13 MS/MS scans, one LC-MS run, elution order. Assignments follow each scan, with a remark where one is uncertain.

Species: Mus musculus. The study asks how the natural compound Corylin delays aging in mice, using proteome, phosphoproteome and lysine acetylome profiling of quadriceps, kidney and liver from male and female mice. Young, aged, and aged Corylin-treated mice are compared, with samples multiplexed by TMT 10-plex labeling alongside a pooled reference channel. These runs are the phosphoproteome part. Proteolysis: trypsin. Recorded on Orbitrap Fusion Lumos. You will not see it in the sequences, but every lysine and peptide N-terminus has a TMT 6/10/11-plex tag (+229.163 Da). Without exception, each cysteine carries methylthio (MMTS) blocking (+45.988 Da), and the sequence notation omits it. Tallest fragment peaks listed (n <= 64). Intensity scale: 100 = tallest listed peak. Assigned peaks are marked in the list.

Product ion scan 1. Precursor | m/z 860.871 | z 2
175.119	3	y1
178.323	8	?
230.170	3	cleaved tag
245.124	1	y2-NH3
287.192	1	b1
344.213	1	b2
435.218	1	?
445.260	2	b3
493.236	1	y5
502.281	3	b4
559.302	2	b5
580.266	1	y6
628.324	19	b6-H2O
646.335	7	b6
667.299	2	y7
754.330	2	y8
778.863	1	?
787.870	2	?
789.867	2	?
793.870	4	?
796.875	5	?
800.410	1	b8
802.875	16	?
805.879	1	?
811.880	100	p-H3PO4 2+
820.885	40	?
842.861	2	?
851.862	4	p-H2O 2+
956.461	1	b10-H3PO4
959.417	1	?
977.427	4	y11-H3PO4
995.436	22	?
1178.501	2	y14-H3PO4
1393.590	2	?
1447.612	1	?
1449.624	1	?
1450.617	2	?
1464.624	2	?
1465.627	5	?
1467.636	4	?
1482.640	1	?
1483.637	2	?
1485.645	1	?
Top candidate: GGTGGSPGS[Phospho]SSSSGSSR - weak; else GGTGGS[Phospho]PGSSSSSGSSR - very weak
Too few site-determining ions to place the modification firmly.
Taxon: Mus musculus

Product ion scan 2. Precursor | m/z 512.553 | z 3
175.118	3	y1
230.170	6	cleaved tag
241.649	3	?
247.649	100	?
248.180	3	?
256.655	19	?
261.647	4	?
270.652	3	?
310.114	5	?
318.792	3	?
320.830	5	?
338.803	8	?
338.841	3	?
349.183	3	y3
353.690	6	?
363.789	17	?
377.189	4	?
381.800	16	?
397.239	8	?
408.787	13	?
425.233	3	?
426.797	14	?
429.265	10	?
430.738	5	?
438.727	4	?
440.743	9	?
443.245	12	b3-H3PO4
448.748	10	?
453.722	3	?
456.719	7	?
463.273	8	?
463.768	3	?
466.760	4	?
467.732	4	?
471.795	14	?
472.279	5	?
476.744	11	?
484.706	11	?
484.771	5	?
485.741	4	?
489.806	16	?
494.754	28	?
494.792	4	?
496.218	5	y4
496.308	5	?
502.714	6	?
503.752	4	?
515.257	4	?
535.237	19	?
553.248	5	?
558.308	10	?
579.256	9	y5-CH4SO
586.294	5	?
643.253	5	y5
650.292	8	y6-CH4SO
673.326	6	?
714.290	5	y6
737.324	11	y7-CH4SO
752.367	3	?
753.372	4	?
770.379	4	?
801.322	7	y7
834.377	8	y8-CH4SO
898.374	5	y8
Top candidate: GSS[Phospho]PPSAM[Oxidation]M[Oxidation]SSR - moderate; else GS[Phospho]SPPSAM[Oxidation]M[Oxidation]SSR - very weak
Too few site-determining ions to place the modification firmly.
Taxon: Mus musculus

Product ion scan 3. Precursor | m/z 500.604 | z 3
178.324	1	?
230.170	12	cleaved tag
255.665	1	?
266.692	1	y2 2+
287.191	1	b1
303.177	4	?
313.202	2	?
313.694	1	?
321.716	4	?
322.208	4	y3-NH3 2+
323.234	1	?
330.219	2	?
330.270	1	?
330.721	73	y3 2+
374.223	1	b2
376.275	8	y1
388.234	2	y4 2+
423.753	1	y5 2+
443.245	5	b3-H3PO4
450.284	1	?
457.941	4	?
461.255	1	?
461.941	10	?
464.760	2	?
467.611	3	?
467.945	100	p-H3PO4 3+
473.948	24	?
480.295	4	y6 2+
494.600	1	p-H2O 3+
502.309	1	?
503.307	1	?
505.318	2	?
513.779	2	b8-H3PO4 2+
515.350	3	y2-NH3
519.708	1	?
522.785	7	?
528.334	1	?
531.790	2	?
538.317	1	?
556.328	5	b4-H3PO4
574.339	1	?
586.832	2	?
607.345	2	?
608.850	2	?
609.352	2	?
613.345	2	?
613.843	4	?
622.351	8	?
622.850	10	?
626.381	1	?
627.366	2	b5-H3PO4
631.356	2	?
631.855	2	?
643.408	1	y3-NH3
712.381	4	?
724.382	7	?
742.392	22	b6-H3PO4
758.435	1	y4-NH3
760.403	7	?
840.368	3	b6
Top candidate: GSS[Phospho]LADQRK - strong
Calculated mass: 1498.7911 Da; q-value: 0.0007; Taxon: Mus musculus

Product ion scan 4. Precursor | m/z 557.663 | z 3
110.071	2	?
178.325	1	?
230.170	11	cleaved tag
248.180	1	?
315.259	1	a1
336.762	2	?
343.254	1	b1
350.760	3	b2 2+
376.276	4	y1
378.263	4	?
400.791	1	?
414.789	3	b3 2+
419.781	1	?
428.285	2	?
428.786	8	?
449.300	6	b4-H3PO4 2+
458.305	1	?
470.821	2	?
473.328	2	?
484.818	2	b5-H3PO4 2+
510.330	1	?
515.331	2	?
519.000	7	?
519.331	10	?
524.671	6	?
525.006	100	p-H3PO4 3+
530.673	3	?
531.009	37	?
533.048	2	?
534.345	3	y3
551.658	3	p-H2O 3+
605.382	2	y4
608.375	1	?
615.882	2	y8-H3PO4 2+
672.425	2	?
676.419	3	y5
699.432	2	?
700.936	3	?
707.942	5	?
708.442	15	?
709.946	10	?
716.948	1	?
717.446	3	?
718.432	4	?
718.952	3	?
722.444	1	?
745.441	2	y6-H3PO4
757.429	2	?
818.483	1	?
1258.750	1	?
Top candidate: IKQS[Phospho]AAGTK - very strong
Calculated mass: 1669.9737 Da; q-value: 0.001; Taxon: Mus musculus

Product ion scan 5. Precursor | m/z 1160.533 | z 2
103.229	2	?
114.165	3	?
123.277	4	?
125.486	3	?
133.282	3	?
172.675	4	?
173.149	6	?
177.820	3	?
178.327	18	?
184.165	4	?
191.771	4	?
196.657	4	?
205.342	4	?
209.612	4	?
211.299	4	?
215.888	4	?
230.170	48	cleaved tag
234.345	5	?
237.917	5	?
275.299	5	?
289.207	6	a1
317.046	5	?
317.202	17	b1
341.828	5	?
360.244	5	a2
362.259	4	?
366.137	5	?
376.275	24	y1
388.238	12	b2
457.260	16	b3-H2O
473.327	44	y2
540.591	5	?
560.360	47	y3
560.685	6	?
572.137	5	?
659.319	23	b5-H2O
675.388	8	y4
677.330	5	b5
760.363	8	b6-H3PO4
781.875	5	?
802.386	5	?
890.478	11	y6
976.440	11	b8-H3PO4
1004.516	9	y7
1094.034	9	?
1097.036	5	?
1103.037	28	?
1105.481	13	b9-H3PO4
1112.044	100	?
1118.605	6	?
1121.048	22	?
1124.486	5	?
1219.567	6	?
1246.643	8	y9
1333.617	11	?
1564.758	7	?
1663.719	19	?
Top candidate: SASSDT[Phospho]SEELNSQDSPK - weak; else SAS[Phospho]SDTSEELNSQDSPK - very weak; else SASSDTS[Phospho]EELNSQDSPK - very weak; else SASS[Phospho]DTSEELNSQDSPK - very weak
Too few site-determining ions to place the modification firmly.
Taxon: Mus musculus

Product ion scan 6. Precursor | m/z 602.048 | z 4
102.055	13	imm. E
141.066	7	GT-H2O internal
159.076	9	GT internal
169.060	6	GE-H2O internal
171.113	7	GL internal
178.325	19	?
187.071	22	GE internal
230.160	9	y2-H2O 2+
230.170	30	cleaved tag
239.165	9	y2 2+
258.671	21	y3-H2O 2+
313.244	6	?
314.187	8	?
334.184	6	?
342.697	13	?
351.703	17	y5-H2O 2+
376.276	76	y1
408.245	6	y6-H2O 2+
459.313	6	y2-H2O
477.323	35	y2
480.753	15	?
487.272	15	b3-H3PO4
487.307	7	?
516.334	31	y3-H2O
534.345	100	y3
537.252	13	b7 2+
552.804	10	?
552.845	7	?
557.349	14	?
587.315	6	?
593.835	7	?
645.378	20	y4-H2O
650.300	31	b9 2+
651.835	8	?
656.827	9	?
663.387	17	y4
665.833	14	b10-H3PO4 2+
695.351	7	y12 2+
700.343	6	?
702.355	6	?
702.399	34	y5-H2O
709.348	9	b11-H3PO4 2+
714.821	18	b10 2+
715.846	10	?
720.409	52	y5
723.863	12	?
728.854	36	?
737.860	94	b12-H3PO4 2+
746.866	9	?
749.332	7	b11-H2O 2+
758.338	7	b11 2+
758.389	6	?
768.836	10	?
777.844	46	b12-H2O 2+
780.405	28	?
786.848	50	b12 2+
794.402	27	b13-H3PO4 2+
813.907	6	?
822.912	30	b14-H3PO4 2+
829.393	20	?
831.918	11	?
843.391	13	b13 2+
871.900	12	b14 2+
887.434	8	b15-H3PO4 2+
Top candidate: S[Phospho]TSFRQGPEESGLGEGTK - weak; else STS[Phospho]FRQGPEESGLGEGTK - very weak; else ST[Phospho]SFRQGPEESGLGEGTK - very weak
Too few site-determining ions to place the modification firmly.
Taxon: Mus musculus

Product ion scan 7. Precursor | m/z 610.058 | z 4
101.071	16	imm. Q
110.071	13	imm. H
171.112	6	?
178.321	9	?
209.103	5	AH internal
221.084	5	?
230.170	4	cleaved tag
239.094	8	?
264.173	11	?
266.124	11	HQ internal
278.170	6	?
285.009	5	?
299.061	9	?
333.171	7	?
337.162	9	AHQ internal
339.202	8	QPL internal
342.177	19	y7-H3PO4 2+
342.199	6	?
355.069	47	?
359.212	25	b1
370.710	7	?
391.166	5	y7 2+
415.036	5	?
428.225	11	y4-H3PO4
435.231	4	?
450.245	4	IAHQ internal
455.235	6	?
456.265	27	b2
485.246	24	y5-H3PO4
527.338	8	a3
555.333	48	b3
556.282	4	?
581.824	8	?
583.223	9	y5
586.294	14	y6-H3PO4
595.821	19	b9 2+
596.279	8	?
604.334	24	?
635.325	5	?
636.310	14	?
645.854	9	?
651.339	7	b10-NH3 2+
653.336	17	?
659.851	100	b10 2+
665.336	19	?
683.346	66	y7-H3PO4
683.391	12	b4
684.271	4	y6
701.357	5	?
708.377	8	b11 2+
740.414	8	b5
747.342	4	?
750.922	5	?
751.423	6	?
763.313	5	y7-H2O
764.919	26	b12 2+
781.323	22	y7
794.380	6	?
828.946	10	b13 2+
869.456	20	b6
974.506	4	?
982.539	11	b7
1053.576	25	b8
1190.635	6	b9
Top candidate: EPVQGEIAHQPLQPTGPS[Phospho]SR - weak; else EPVQGEIAHQPLQPTGPSS[Phospho]R - weak
Too few site-determining ions to place the modification firmly.
Taxon: Mus musculus

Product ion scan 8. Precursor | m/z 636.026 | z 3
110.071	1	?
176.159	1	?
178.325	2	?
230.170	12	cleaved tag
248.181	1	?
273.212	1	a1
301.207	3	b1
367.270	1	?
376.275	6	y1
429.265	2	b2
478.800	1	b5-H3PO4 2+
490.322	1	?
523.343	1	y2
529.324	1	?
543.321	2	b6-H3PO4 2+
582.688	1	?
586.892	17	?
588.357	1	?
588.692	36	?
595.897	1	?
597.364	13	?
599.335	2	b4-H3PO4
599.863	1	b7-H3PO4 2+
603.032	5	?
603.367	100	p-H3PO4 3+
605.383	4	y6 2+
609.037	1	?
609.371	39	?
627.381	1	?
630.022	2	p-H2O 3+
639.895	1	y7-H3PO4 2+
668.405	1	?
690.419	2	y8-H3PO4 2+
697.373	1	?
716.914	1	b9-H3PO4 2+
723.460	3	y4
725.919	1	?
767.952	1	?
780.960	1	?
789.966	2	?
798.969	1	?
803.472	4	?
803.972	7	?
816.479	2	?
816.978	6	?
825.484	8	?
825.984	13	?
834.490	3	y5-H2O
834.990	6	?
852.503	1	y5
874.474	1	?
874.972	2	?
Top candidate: AQTS[Phospho]KELSFK - strong; else AQT[Phospho]SKELSFK - very weak
Too few site-determining ions to place the modification firmly.
Calculated mass: 1905.0581 Da; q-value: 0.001; Taxon: Mus musculus

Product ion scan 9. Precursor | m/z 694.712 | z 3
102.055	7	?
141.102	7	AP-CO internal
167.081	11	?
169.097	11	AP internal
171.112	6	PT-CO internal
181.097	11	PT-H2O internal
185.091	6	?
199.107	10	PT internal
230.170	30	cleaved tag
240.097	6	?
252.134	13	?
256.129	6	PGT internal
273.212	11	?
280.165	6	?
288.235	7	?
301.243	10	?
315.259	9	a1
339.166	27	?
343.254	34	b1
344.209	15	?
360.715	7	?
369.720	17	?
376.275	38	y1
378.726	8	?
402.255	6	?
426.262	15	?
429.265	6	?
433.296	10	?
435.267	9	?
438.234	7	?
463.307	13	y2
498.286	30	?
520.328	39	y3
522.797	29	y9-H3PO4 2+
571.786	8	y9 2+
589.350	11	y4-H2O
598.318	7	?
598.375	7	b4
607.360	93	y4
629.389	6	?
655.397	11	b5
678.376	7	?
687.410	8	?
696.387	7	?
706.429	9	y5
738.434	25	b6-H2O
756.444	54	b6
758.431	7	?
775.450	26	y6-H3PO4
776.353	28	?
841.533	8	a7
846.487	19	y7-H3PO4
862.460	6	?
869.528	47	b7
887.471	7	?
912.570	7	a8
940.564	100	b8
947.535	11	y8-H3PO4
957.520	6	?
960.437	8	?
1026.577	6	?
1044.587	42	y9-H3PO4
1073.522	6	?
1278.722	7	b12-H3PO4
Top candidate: IPGTGTLAPTAS[Phospho]VSGSK - very strong
Calculated mass: 2081.1175 Da; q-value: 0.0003; Taxon: Mus musculus

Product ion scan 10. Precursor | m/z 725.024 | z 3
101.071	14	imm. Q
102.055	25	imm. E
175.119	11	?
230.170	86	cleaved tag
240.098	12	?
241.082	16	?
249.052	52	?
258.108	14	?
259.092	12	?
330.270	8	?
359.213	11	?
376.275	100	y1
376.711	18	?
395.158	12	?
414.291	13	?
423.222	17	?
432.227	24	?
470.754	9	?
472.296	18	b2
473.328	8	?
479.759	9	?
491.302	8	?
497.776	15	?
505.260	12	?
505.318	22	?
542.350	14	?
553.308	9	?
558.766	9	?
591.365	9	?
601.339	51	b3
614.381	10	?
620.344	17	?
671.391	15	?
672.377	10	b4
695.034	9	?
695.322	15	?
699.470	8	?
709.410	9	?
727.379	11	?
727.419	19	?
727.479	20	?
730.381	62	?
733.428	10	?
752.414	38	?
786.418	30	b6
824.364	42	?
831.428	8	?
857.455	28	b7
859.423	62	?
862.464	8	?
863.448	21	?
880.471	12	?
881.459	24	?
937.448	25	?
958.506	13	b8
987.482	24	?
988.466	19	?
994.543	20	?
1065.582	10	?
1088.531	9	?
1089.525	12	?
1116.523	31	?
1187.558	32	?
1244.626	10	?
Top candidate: LEEAGGATS[Phospho]AQVEMNK - strong; else LEEAGGAT[Phospho]SAQVEMNK - very weak
Too few site-determining ions to place the modification firmly.
Calculated mass: 2172.0539 Da; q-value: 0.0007; Taxon: Mus musculus

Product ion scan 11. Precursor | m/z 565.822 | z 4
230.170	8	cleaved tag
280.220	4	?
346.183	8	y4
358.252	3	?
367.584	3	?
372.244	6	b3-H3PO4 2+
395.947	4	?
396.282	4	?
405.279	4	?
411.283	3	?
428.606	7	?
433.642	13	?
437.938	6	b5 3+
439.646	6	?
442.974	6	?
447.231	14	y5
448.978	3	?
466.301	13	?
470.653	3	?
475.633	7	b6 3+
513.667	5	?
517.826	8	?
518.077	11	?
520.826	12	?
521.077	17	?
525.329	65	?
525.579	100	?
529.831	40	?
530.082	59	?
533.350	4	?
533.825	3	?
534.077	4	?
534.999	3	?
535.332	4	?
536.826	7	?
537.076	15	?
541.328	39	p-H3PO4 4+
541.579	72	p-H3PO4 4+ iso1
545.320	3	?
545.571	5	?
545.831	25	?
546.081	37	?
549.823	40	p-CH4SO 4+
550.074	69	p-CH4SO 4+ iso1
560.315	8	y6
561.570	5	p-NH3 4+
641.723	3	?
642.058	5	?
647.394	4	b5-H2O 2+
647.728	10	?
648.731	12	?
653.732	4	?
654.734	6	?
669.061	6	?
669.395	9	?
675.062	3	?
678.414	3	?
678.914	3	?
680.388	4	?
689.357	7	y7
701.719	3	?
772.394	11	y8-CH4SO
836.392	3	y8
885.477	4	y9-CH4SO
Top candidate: KSS[Phospho]KLIM[Oxidation]ELTGGGR - weak; else KS[Phospho]SKLIM[Oxidation]ELTGGGR - very weak
Too few site-determining ions to place the modification firmly.
Taxon: Mus musculus

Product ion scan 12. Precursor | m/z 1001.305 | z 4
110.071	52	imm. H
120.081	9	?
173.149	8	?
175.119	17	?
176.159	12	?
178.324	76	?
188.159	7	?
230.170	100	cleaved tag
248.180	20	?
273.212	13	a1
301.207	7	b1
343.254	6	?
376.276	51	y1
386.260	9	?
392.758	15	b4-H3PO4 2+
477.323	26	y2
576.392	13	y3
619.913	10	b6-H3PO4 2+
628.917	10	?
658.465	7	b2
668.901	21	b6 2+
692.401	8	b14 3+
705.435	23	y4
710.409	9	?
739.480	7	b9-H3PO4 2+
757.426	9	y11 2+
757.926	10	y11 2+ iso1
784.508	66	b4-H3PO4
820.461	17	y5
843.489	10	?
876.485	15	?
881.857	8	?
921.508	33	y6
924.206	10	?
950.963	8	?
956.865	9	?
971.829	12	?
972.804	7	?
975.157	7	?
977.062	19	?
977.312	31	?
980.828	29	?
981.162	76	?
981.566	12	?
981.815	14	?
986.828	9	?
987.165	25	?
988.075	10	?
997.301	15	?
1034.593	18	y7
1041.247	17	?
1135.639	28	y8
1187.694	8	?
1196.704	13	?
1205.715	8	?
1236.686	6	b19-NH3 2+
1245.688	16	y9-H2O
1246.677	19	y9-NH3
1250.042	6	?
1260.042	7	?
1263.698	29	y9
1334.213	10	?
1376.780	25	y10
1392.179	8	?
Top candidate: AKGS[Phospho]PKPAAVEAVTAAGSQHIQTLTDEVTK - very strong
Calculated mass: 4001.2010 Da; Taxon: Mus musculus

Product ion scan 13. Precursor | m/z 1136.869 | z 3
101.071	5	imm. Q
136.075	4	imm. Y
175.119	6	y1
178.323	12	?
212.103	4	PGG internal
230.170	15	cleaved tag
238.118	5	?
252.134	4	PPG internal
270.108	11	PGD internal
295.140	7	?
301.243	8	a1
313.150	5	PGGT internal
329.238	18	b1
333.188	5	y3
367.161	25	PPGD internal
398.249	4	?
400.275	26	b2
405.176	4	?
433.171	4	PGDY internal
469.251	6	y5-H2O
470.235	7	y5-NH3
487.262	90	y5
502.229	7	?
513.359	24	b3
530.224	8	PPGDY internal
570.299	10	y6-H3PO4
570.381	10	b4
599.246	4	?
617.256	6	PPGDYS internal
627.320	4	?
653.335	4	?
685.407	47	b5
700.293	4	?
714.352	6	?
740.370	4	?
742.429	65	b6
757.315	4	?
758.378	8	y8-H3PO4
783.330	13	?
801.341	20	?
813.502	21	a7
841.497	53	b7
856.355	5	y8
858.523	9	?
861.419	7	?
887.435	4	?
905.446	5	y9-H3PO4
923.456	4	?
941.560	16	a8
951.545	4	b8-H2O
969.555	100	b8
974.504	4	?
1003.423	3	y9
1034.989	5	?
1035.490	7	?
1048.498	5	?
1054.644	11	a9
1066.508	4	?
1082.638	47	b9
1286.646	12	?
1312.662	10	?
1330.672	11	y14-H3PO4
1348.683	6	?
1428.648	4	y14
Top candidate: VALGDGVQLPPGDYSTT[Phospho]PGGTLFSTT[Phospho]PGGTR - very weak; else VALGDGVQLPPGDY[Phospho]STTPGGTLFSTT[Phospho]PGGTR - very weak; else VALGDGVQLPPGDYS[Phospho]TTPGGTLFSTT[Phospho]PGGTR - very weak; else VALGDGVQLPPGDYST[Phospho]TPGGTLFSTT[Phospho]PGGTR - very weak
Too few site-determining ions to place the modification firmly.
Taxon: Mus musculus